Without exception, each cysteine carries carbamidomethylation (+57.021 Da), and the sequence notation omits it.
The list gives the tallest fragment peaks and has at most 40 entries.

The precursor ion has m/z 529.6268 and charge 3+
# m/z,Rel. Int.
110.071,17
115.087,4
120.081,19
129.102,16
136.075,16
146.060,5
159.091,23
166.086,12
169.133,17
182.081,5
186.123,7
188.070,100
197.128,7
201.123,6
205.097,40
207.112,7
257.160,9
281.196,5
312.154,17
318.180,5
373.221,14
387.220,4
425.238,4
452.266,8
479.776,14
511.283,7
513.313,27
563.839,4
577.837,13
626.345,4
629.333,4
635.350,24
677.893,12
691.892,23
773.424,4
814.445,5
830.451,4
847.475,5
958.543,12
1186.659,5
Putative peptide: LRKDPYGKPVDIW - toss-up; or LRKDPYGKPVDLW - toss-up
The I/L forms fit the peaks equally well.
Observed mass: 1585.859 Da
Ion assignments for the first candidate:
136.075,imm(Y)
159.091,imm(W)
169.133,internal PV-CO
186.123,internal GK
197.128,internal PV
205.097,y(1)
257.160,b(4)++
312.154,internal PVD
318.180,y(2)
387.220,b(6)++
425.238,internal PVDI
479.776,b(8)++
513.313,b(4)
577.837,b(10)++
626.345,b(11)-H2O++
629.333,y(5)
635.350,b(11)++
691.892,b(12)++
773.424,b(6)
814.445,y(7)
830.451,b(7)
958.543,b(8)

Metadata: The biological material was derived from Homo sapiens. Sample conditions: material: prefrontal cortex, sarkosyl-insoluble filament extract; clinical group: FTLD-TDP type C; extract: sarkosyl-insoluble, chymotrypsin digest; fraction: 1. The enzyme used for digestion was chymotrypsin. MS instrument: Q Exactive Plus | fragmentation: HCD.